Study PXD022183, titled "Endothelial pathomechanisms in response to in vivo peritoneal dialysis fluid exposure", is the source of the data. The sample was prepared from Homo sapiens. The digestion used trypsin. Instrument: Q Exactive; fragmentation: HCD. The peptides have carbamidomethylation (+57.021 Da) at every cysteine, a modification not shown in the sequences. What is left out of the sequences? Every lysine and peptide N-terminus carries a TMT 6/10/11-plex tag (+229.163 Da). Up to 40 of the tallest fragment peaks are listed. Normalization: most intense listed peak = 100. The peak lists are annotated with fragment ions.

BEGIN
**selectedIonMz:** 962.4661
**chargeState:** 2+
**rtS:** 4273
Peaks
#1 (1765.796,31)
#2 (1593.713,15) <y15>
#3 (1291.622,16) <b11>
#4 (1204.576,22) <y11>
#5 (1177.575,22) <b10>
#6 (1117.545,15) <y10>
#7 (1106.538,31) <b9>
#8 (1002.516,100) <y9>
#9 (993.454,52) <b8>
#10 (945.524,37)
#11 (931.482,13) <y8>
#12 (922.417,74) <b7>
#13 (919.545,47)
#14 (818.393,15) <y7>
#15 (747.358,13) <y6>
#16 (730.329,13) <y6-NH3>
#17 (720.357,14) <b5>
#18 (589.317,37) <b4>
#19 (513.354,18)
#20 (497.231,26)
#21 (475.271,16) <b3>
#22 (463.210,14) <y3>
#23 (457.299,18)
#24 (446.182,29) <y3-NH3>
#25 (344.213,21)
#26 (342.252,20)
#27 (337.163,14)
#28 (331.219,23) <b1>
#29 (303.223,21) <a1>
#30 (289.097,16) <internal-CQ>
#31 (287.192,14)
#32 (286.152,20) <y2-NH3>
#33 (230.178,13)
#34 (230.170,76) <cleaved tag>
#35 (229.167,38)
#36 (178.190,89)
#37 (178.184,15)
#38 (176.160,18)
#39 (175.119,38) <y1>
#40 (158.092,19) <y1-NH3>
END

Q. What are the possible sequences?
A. {"TGSNMSDALANAVCQR": "99%"}

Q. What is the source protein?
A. LIM and senescent cell antigen-like-containing domain protein 2 (LIMS2, Q7Z4I7), residues 2 to 17.

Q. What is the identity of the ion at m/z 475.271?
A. Identity of m/z 475.271: b3 - the first 3 residues (TGS), charge 1+.